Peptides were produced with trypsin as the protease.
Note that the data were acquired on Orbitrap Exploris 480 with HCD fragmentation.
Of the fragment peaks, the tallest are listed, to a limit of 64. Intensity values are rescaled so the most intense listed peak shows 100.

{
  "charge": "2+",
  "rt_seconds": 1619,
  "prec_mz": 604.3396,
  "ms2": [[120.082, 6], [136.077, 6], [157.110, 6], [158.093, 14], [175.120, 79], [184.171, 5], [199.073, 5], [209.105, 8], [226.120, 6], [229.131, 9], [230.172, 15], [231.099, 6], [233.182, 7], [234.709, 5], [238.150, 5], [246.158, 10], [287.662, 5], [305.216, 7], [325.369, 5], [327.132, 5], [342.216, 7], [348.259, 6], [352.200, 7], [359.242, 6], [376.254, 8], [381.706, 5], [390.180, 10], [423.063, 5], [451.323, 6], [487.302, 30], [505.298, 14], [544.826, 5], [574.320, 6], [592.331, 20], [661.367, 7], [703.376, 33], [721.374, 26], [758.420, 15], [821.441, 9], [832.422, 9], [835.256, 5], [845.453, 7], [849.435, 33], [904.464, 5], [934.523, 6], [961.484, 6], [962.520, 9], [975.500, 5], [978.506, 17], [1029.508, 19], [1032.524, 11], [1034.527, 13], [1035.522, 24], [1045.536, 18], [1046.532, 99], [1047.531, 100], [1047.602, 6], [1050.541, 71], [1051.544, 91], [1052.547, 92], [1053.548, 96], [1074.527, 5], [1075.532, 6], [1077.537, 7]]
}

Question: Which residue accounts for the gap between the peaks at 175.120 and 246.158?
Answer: The gap comes to 71.038. The residue that fits is alanine (A), residue mass 71.037.

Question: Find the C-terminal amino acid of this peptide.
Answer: Arginine (R).

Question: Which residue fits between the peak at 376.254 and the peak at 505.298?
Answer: Difference 129.044, in line with glutamate (E) (residue mass 129.043).

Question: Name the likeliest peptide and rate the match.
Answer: {"[TMTpro]-AESEQLAR": "99%"}

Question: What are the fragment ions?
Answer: y1 175.12, y6 703.38, b5 849.44, y4 487.30, b4 721.37, b3 592.33, y1-NH3 158.09, b2 505.30, y2 246.16, y2-NH3 229.13, b6 962.52, a5 821.44, y7 832.42, b1 376.25, y3-NH3 342.22, tag ion 305.22, a1 348.26, b3-H2O 574.32, y3 359.24, a6 934.52, y1-H2O 157.11

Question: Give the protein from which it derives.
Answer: Rho-associated protein kinase 1 (Rock1, P70335), residues 899 to 906.